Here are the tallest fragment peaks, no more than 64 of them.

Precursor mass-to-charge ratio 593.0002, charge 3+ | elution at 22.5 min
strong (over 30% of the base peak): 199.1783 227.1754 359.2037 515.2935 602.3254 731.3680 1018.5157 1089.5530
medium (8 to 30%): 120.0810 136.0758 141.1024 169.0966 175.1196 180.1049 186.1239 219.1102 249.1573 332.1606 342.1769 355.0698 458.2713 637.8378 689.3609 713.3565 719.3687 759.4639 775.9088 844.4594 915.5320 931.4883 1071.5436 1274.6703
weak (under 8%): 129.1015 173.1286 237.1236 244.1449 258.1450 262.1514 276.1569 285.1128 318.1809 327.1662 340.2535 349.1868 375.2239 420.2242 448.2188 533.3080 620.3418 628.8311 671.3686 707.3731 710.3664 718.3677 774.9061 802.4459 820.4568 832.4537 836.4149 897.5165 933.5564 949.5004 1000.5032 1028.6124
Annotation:
175.12 y1
262.15 y2
359.20 y3
180.10 y3^2+
458.27 y4
515.29 y5
602.33 y6
731.37 y7
844.46 y8
931.49 y9
1018.52 y10
1089.55 y11
1274.67 y12
637.84 y12^2+
719.37 y13^2+
775.91 y14^2+
832.45 y15^2+
227.18 b2
342.18 y3-17
713.36 y7-18
1000.50 y10-18
1071.54 y11-18
628.83 y12-18^2+
710.37 y13-18^2+
915.53 b8-18
1028.61 b9-18
199.18 a2
349.19 YK[+57.0215] internal
420.22 YK[+57.0215]A internal
533.31 IYK[+57.0215]A internal
136.08 imm. Y
Top candidate: LLIYK[+57.0215]ASSLESGVPSR
Match confidence: high
Modifications: carbamidomethylation on K5
Theoretical neutral mass: 1775.9781 Da
Share of listed intensity explained: 74%
Bonds covered: 15 of 15
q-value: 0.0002
Protein match: Immunoglobulin kappa variable 1-5 (IGKV1-5, P01602)
Position in protein: 68-83
Species: Homo sapiens
Residues the ladder does not order: none

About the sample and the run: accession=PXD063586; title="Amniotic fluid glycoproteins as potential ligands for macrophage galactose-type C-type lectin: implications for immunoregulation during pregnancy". The specimen is from Homo sapiens. Sample conditions: material: amniotic fluid. Cleavage enzyme: trypsin. Spectra were acquired on Orbitrap Exploris 480.